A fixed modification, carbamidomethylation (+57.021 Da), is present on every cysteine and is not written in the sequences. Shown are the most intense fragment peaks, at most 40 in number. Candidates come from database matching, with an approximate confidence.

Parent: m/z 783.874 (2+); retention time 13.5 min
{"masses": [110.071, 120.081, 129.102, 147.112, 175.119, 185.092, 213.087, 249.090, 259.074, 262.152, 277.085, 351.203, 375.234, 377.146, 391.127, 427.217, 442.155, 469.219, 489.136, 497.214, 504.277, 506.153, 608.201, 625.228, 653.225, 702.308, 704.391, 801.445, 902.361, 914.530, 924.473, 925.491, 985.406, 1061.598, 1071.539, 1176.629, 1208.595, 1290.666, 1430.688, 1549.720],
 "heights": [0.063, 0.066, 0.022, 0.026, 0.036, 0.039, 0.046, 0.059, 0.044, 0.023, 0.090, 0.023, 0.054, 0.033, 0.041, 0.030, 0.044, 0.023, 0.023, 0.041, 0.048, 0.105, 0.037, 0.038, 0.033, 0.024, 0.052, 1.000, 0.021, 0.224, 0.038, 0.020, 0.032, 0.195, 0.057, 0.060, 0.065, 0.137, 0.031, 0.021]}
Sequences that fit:
#1 M[+15.9949]ENDFLPSLELSR (99%)
Mods: oxidation on M1; Molecular formula: C67H107N17O24S; Calculated mass: 1565.7396 Da; Bond coverage: 10 of 12; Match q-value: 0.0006; Precursor neutral mass: 1565.733 Da; Residues the ladder does not order: M1-E2, S8-L9
What each peak is: y1 175.119 | y2 262.152 | y3 375.234 | y4 504.277 | y6 704.391 | y7 801.445 | y8 914.530 | y9 1061.598 | y10 1176.629 | y11 1290.666 | b2 277.085 | b3 391.127 | b4 506.153 | b5 653.225 | b2-CH4SO 213.087 | b2-H2O 259.074 | b4-CH4SO 442.155 | b6-CH4SO 702.308 | a2 249.090 | a5 625.228 | int PS 185.092 | int NDF 377.146 | int PSLE 427.217 | F immonium 120.081

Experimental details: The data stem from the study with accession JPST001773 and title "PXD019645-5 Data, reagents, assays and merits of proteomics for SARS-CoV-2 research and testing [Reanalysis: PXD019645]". The proteins had been digested by trypsin. Instrument = Orbitrap Fusion Lumos.